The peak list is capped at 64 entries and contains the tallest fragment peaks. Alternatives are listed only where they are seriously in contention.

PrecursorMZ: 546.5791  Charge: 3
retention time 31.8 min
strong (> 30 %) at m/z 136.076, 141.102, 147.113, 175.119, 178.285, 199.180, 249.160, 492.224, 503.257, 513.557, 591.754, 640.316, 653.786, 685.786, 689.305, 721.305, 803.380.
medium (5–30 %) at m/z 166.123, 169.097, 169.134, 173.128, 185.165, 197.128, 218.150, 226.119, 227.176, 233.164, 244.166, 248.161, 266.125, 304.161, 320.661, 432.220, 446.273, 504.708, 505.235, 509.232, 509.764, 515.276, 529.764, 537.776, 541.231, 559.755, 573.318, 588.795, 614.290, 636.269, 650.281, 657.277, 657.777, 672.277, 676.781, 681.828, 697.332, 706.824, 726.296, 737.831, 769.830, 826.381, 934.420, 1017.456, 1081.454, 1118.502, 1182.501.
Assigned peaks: 175.12 = y1 +R; 304.16 = y2 +E; 432.22 = y3 +Q; 503.26 = y4 +A; 640.32 = y5 +H; 320.66 = y5++; 803.38 = y6 +Y; 934.42 = y7 +M; 1081.45 = y8 +M(+15.99); 541.23 = y8++; 1182.50 = y9 +T; 591.75 = y9++; 657.28 = y10++ +M; 685.79 = y11++ +G; 721.31 = y12++ +A; 769.83 = y13++ +P; 513.56 = y13+++; 197.13 = b2 +VP; 1017.46 = y8-CH4SO; 509.23 = y8-CH4SO++; 1118.50 = y9-CH4SO; 559.76 = y9-CH4SO++; 653.79 = y11-CH4SO++; 676.78 = y11-H2O++; 689.31 = y12-CH4SO++; 737.83 = y13-CH4SO++; 169.13 = a2; 141.10 = internal PA-CO; 169.10 = internal PA; 226.12 = internal PAG; 136.08 = imm(Y); 657.78 = y10++ iso1
Call: VPAGMTM(+15.99)MYHAQER (confidence 95%)
PTMs: oxidation on M7
Elemental formula: C68H108N20O21S3
Backbone bonds with an ion: 13 of 13
Taxon: Escherichia coli
Precursor neutral mass: 1636.715 Da
Order taken from the database: none

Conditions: The sample comes from Escherichia coli. The sample: run type: fraction series; strain: K12; material: affinity pull-down eluate from cell lysate; genotype: SPA-tagged nusG; treatment: anti-FLAG pull-down, bait NusG; extract: sulfo-SDA crosslinked tryptic peptides, peptide size exclusion fraction; fraction: SEC fraction 10. The peptides come from proteins digested with trypsin. Instrument of acquisition: Orbitrap Fusion Lumos.